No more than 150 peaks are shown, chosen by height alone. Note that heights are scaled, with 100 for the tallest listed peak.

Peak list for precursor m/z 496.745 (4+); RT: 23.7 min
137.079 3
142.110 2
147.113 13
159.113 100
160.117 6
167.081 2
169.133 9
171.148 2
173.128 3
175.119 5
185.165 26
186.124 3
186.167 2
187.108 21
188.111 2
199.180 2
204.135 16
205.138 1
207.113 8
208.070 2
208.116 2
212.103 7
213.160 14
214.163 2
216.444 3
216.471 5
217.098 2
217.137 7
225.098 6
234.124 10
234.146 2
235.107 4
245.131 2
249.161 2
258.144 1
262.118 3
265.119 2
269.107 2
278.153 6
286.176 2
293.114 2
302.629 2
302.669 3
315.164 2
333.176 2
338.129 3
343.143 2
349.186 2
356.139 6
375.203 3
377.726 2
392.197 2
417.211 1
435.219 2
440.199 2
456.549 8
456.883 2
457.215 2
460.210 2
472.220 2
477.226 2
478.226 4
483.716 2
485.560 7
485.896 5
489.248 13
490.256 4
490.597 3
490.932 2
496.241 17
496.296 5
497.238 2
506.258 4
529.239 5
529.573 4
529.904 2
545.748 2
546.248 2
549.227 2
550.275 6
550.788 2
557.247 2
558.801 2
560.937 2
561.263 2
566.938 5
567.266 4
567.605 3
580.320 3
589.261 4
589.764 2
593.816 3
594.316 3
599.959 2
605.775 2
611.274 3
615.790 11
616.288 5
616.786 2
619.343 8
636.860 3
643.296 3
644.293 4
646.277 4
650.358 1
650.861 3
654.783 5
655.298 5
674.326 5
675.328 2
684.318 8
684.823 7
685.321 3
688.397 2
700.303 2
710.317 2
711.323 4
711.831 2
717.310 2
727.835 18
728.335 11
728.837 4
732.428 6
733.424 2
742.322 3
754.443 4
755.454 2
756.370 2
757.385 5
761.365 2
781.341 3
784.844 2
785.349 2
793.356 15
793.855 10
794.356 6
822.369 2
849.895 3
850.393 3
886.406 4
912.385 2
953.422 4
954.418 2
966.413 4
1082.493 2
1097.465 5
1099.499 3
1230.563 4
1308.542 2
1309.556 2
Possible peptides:
- SVVLMSHMGRPDGQPNMK (confidence 0.99)
Chemical formula: C82H138N26O25S3
Calculated monoisotopic mass: 1982.9489 Da
Bonds covered: 12 of 17
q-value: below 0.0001
Protein match: Phosphoglycerate kinase (EmuJ_001043100, A0A068YDR2)
Location: 56-73
Observed mass: 1982.951 Da
Order not shown by the fragments: S1-V2, S6-H7, G9-R10, P11-D12, G13-Q14
Peak annotations: 159.113 = a2, 185.165 = int(VL-CO), 187.108 = b2, 727.835 = y13^2, 793.356 = y14^2, 213.160 = int(VL), 147.113 = y1, 489.248 = y4, 615.790 = y11^2, 728.335 = y13^2 isotope, 793.855 = y14^2 isotope, 485.560 = y13^3, 212.103 = int(PN), 160.117 = a2 isotope, 225.098 = int(SH), 794.356 = y14^2 2nd isotope, 356.139 = int(MSH), 550.275 = y10^2, 278.153 = y2, 616.288 = y11^2 isotope, 485.896 = y13^3 isotope, 529.239 = y14^3, 674.326 = y6, 566.938 = y15^3, 490.256 = y4 isotope, 1230.563 = y11, 886.406 = y8, 529.573 = y14^3 isotope, 728.837 = y13^2 2nd isotope, 850.393 = y15^2 isotope, 849.895 = y15^2, 338.129 = int(MSH-H2O), 245.131 = y4^2, 472.220 = y4-NH3, 214.163 = int(VL) isotope, 343.143 = int(PNM), 675.328 = y6 isotope, 186.167 = int(VL-CO) isotope, 529.904 = y14^3 2nd isotope, 784.844 = y14-NH3^2, 392.197 = y3, 599.959 = y16^3, 785.349 = y14-NH3^2 isotope, 616.786 = y11^2 2nd isotope, 269.107 = int(HM), 286.176 = b3, 1082.493 = y10-NH3, 188.111 = b2 isotope
Probable co-eluting peptide: NFILASNSK [z=2] - 234.146 = y2, 262.118 = b2, 375.203 = b3, 435.219 = y4, 506.258 = y5, 619.343 = y6, 732.428 = y7

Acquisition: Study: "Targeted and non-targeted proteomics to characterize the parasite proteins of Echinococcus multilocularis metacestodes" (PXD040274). The sample is from Echinococcus multilocularis. Conditions of this sample: material: metacestode vesicle tissue; method: nanoLC C18, Q Exactive, data-dependent label-free. Protease for the digest: trypsin. Fragmented using HCD.